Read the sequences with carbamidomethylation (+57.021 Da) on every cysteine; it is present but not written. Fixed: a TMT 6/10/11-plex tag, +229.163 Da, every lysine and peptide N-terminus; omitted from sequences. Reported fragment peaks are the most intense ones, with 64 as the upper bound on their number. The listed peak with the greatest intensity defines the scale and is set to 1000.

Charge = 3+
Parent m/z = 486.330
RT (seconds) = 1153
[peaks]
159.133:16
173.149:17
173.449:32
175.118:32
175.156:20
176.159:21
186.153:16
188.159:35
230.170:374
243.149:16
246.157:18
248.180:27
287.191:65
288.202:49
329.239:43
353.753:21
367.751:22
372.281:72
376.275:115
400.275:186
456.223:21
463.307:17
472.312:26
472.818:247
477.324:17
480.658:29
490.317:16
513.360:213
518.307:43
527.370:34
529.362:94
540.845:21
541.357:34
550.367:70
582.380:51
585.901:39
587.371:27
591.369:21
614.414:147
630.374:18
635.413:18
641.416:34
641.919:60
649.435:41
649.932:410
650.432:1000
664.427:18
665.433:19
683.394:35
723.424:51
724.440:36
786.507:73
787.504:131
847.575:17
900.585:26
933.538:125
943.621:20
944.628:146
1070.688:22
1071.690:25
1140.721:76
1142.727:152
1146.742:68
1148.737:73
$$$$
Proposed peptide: GLLPNKK
Match confidence: 0.98
Modified residues: only the fixed ones; Calculated mass: 1455.9746 Da; Matched intensity: 32%; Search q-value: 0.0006; Neutral mass: 1455.968 Da
Fragment assignments:
tag ion: 230.170
y_4^2: 472.818
b_3: 513.360
b_2: 400.275
y_4: 944.628
y_1: 376.275
y_5^2: 529.362
a_2: 372.281
b_1: 287.191
y_6^2: 585.901
b_6^2: 541.357
precursor-NH3^3: 480.658
y_3: 847.575

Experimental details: The sample is from Arabidopsis thaliana. Sample conditions: material: seedling. Protein digestion was performed with trypsin. Instrument = Q Exactive; fragmentation = HCD.